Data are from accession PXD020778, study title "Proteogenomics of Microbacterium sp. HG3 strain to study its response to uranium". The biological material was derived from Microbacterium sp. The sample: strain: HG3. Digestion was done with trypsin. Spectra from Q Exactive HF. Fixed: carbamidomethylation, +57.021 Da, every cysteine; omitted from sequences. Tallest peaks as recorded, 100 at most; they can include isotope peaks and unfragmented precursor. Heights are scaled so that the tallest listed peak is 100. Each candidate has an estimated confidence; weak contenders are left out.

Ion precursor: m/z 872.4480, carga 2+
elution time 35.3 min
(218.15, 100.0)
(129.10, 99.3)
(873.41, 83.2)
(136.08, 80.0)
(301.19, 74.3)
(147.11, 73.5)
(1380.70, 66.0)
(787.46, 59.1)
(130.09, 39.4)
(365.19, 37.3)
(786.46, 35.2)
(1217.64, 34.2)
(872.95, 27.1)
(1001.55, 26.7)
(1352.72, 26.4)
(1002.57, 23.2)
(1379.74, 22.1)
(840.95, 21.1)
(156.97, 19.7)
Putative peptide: RIQQFLSQNTYM(+15.99)AK
Certainty: 0.90
Lower-ranked matches: none found
Modified residues: oxidation on M12
Formula: C76H122N22O23S
Mass error: +2.3 ppm
Intensity explained: 62%
Bond coverage: 5 of 13
Measured neutral mass: 1742.881 Da
Order not fixed by the main ion series: R1-L6, S7-Q8, N9-Y11
Peaks accounted for:
147.11: y1 +K
218.15: y2 +A
365.19: y3 +M(+15.99)
786.46: b6
1001.55: b8 +SQ
129.10: y1-18
130.09: y1-17
301.19: y3-64
136.08: immonium Y
1002.57: b8 iso1